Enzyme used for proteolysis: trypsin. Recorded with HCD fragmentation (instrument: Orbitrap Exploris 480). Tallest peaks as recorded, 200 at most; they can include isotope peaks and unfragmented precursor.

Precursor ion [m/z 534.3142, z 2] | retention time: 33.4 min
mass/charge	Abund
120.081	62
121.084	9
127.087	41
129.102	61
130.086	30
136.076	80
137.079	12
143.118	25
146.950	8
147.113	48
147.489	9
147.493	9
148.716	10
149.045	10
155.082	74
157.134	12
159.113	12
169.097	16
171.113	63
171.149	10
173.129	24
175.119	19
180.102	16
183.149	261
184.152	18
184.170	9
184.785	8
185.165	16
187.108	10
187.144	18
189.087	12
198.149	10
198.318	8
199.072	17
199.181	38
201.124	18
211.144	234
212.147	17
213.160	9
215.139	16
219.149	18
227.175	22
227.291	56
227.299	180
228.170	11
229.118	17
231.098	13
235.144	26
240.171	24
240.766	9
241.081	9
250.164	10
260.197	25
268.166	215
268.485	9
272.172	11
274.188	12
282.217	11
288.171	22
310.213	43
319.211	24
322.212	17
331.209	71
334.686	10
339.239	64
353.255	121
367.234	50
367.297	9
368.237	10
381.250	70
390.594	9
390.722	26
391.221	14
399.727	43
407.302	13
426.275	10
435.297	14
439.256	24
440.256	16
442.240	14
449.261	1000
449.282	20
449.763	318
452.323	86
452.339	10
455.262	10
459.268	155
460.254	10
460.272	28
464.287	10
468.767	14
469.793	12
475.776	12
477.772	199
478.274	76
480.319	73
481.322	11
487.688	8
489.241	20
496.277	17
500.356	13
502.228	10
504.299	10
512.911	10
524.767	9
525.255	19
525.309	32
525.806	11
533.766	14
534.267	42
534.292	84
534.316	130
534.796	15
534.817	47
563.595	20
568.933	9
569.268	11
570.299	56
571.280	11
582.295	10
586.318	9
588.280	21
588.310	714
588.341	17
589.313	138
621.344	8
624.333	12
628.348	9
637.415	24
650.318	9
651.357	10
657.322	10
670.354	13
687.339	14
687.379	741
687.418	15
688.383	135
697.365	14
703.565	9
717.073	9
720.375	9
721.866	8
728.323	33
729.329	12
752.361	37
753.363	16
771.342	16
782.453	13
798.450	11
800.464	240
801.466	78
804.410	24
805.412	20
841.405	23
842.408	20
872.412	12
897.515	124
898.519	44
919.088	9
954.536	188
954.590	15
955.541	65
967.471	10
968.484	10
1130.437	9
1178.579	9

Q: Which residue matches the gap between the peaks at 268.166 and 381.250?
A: Subtraction gives 113.084, which matches the residue mass of leucine or isoleucine (L/I) (113.084).

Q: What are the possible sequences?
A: LGPLVEQGRV [secure, 99%]

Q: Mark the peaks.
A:
| m/z | ion |
|---|---|
| 127.09 | int GP-CO |
| 143.12 | a2 |
| 155.08 | int GP |
| 171.11 | b2 |
| 183.15 | int PL-CO |
| 184.15 | int PL-CO M+1 |
| 185.17 | int LV-CO |
| 201.12 | int VE-CO |
| 211.14 | int PL |
| 212.15 | int PL M+1 |
| 213.16 | int LV |
| 229.12 | int VE |
| 240.17 | a3 |
| 268.17 | b3 |
| 274.19 | y2 |
| 310.21 | int PLV |
| 331.21 | y3 |
| 353.26 | a4 |
| 367.23 | int GPLV |
| 368.24 | int GPLV M+1 |
| 381.25 | b4 |
| 439.26 | int PLVE |
| 442.24 | y4-NH3 |
| 449.26 | y8^2 |
| 449.76 | y8^2 M+1 |
| 452.32 | a5 |
| 459.27 | y4 |
| 460.27 | y4 M+1 |
| 468.77 | y9-H2O^2 |
| 475.78 | b9^2 |
| 477.77 | y9^2 |
| 478.27 | y9^2 M+1 |
| 480.32 | b5 |
| 481.32 | b5 M+1 |
| 525.31 | precursor-H2O^2 |
| 534.32 | precursor^2 |
| 534.82 | precursor^2 M+1 |
| 570.30 | y5-H2O |
| 571.28 | y5-NH3 |
| 588.31 | y5 |
| 589.31 | y5 M+1 |
| 624.33 | int PLVEQG |
| 670.35 | y6-NH3 |
| 687.38 | y6 |
| 688.38 | y6 M+1 |
| 782.45 | y7-H2O |
| 800.46 | y7 |
| 801.47 | y7 M+1 |
| 897.52 | y8 |
| 898.52 | y8 M+1 |
| 954.54 | y9 |
| 955.54 | y9 M+1 |

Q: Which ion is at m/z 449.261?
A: Identity of m/z 449.261: y8^2 - the last 8 residues (PLVEQGRV), charge 2+.

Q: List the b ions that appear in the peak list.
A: b2, b3, b4, b5 and b9.

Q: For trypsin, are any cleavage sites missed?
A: After R9; 1 in total.

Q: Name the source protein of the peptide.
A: Apolipoprotein E (APOE, P02649), residues 199 to 208.